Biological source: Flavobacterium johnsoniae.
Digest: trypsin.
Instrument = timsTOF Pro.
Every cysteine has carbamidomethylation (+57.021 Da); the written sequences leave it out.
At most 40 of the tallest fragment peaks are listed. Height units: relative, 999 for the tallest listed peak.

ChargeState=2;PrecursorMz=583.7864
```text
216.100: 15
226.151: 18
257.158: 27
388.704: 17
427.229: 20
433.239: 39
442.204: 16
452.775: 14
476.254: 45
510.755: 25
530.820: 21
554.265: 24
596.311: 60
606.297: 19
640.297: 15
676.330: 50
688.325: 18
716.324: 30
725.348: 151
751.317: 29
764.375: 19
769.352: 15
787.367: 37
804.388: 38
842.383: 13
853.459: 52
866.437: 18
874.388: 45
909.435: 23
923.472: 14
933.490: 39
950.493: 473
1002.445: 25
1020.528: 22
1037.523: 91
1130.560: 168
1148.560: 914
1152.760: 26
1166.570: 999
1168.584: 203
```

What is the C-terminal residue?
Residue: lysine (K).

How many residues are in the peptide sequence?
It contains 10 residues.

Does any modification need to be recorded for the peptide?
No.

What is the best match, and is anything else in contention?
1. ESPKEYASQK | confident

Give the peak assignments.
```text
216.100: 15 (n/a)
226.151: 18 (n/a)
257.158: 27 (n/a)
388.704: 17 (n/a)
427.229: 20 (y7(2+))
433.239: 39 (y4)
442.204: 16 (n/a)
452.775: 14 (n/a)
476.254: 45 (n/a)
510.755: 25 (y9-NH3(2+))
530.820: 21 (n/a)
554.265: 24 (n/a)
596.311: 60 (y5)
606.297: 19 (n/a)
640.297: 15 (n/a)
676.330: 50 (int(PKEYAS))
688.325: 18 (n/a)
716.324: 30 (b6-H2O)
725.348: 151 (y6)
751.317: 29 (n/a)
764.375: 19 (n/a)
769.352: 15 (n/a)
787.367: 37 (b7-H2O)
804.388: 38 (n/a)
842.383: 13 (n/a)
853.459: 52 (n/a)
866.437: 18 (n/a)
874.388: 45 (b8-H2O)
909.435: 23 (n/a)
923.472: 14 (n/a)
933.490: 39 (n/a)
950.493: 473 (y8)
1002.445: 25 (b9-H2O)
1020.528: 22 (n/a)
1037.523: 91 (y9)
1130.560: 168 (n/a)
1148.560: 914 (n/a)
1152.760: 26 (n/a)
1166.570: 999 (precursor)
1168.584: 203 (n/a)
```

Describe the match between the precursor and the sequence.
Theoretical m/z = 583.7880, thus error = -2.8 ppm.